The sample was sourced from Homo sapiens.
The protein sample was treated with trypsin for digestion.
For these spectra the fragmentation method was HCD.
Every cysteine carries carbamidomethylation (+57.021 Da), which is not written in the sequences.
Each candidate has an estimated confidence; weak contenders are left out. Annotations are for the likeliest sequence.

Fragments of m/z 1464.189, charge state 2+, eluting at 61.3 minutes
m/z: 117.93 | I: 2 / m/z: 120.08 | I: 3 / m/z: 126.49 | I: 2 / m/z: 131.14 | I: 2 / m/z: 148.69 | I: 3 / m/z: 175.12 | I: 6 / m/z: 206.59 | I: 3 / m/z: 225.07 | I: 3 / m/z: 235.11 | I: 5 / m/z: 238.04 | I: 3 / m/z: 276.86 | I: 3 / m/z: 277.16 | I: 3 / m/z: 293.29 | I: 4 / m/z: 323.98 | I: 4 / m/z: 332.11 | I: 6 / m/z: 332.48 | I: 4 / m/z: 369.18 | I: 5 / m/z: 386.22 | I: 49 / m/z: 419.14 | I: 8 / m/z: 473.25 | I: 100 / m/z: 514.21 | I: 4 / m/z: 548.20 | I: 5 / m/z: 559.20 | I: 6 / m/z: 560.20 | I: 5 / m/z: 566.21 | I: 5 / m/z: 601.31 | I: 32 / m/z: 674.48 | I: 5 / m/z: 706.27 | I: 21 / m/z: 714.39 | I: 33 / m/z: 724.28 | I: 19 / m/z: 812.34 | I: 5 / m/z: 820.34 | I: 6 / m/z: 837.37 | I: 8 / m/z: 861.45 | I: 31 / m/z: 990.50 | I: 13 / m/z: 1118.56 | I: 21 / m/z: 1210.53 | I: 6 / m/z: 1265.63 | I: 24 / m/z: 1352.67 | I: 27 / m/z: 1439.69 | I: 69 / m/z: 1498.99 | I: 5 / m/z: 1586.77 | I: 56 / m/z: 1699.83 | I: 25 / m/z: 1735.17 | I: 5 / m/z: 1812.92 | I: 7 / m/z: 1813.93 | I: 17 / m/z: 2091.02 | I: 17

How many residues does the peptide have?
A total of 25 residues.

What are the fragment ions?
* 120.08 = imm(F)
* 175.12 = y1
* 235.11 = int FS
* 332.11 = int SED
* 369.18 = y3-NH3
* 386.22 = y3
* 419.14 = b4
* 473.25 = y4
* 548.20 = b5-H2O
* 566.21 = b5
* 601.31 = y5
* 706.27 = b7-H2O
* 714.39 = y6
* 724.28 = b7
* 837.37 = b8
* 861.45 = y7
* 990.50 = y8
* 1118.56 = y9
* 1210.53 = b11-H2O
* 1265.63 = y10
* 1352.67 = y11
* 1439.69 = y12
* 1586.77 = y13
* 1699.83 = y14
* 1812.92 = y15
* 2091.02 = y17

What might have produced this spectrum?
SSEDFSAIDYLLFSSFQEFLQSPNR
Probability: 0.99

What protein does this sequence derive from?
Proton-activated chloride channel (PACC1, Q9H813), residues 192 to 216.